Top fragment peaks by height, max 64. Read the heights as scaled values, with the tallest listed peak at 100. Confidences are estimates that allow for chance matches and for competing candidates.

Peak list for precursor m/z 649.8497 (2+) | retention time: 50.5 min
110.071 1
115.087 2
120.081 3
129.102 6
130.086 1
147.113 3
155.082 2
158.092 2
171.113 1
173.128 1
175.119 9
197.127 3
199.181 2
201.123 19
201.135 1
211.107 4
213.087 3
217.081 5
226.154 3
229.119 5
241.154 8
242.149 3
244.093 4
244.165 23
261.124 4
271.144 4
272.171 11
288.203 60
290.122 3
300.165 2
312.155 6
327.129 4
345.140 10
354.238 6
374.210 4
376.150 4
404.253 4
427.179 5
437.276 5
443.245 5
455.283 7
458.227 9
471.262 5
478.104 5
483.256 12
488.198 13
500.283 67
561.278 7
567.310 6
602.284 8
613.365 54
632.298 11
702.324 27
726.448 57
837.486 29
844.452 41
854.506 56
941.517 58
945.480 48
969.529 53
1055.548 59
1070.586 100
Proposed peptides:
- EVTDQLLPDLR [99%]
Mass error: -2.3 ppm | Explained intensity: 59% | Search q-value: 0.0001 | Protein: shikimate kinase (CHLRE_10g436350v5, A0A2K3DA77) | Protein positions: 92-102 | Residues the ladder does not order: E1-V2, P8-D9
Labelled peaks: y1-NH3 = 158.092, y1 = 175.119, a2 = 201.123, b2-H2O = 211.107, int. PD = 213.087, int. TD = 217.081, b2 = 229.119, int. QL = 242.149, int. DQ = 244.093, y2 = 288.203, b3-H2O = 312.155, int. TDQ-H2O = 327.129, int. TDQ = 345.140, b4-H2O = 427.179, int. TDQL = 458.227, y4-NH3 = 483.256, y4 = 500.283, y5 = 613.365, y6 = 726.448, y7-NH3 = 837.486, y7 = 854.506, y8 = 969.529, y9 = 1070.586

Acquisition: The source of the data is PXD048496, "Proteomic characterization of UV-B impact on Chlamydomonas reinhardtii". Organism: Chlamydomonas reinhardtii. Digestion of the proteins employed trypsin. Run on Q Exactive HF.